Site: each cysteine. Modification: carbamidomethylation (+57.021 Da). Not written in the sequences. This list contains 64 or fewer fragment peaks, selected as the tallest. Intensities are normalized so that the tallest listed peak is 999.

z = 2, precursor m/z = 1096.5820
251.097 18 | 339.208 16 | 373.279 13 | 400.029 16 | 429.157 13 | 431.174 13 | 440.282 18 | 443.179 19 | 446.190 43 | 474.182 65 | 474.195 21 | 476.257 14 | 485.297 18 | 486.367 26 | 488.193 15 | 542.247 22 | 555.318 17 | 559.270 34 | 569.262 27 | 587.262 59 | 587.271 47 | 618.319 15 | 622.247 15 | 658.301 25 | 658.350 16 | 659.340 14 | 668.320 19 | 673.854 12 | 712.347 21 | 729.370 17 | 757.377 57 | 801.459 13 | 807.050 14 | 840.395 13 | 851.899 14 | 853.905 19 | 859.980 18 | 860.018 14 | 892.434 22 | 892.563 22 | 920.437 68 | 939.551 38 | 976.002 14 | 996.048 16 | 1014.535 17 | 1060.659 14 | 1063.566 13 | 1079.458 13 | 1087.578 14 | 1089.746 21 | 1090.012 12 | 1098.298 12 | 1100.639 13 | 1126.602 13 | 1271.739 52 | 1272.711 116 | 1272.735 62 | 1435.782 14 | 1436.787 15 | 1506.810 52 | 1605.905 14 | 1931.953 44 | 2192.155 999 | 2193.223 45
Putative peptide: SDDGVLVAYPN(deam)PAKDYLIIK
Chance of being right: 0.80
Precursor neutral mass: 2191.149 Da
Assigned peaks: y3 +IIK 373.279; y4 +L 486.367; y7 +KDY 892.563; y9 +PA 1060.659; y11 +PN(deam) 1272.711; y12 +Y 1435.782; y13 +A 1506.810; y14 +V 1605.905; y15 2+ +L 859.980; b5 474.182; b6 +L 587.271; b8 +VA 757.377; b9 +Y 920.437; b16 2+ 853.905; b6-H2O 569.262; b7-H2O 668.320; b19-H2O 2+ 1014.535; a5 446.190; a6 559.270; p-H2O 2+ 1087.578; p 2192.155; y12 isotope 1436.787

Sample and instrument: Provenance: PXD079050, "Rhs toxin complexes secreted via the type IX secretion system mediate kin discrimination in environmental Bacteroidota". The biological source of the sample is Chryseobacterium nematophagum. Experimental condition: material: culture supernatant (secreted proteins); time: overnight culture; extract: TCA precipitation. Proteolytic enzyme: trypsin. The data come from timsTOF HT.